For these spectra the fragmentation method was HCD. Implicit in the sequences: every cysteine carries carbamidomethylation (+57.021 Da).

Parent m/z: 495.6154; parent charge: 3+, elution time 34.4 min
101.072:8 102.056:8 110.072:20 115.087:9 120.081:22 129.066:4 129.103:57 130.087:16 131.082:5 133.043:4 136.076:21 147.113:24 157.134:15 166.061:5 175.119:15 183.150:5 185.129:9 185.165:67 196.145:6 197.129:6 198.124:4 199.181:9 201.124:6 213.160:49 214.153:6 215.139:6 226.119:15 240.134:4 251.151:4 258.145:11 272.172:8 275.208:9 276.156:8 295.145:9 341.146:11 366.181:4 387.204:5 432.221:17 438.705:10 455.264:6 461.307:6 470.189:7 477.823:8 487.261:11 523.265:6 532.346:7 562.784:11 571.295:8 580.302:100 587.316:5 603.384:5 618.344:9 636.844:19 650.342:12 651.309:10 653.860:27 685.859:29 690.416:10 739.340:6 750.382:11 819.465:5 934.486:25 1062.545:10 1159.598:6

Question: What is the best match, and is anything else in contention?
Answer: VIIPQDESAASVKK
Chance of being right: 99%

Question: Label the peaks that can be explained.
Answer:
y11++: 580.302
a2+: 185.165
y1-H2O+: 129.103
b2+: 213.160
y9+: 934.486
y1+: 147.113
y12++: 636.844
y1-NH3+: 130.087
internal-PQ: 226.119
internal-PQD: 341.146
internal-ASV: 258.145
y10+: 1062.545
y7+: 690.416
y2+: 275.208
imm(Q): 101.072
y11-H2O++: 571.295
imm(E): 102.056
y5+: 532.346
internal-PQDE: 470.189
y4+: 461.307
y10-NH3++: 523.265
y11+: 1159.598
y11+++: 387.204
y8+: 819.465
y6+: 603.384
internal-PQ-CO: 198.124
internal-ASV-H2O: 240.134